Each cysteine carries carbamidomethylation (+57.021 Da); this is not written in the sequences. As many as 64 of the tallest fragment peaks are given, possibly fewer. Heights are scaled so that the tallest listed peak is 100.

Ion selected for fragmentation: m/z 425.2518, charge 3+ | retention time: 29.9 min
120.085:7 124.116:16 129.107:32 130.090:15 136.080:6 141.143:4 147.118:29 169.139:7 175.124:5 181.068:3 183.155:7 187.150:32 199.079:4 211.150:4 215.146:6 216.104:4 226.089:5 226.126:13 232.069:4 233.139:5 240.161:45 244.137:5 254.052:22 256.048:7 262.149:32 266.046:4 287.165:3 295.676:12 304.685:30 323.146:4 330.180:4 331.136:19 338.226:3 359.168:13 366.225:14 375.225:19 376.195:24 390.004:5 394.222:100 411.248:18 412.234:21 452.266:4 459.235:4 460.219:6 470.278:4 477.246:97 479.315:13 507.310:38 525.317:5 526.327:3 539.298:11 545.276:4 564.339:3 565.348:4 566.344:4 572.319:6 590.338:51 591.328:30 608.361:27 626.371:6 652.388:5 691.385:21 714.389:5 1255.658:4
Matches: {"KVNKITITNDK": "60%", "another sequence or form": "40%"}
Observed mass: 1272.734 Da
Labelled peaks: -

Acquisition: Material from Homo sapiens was analysed. Fragmented by HCD.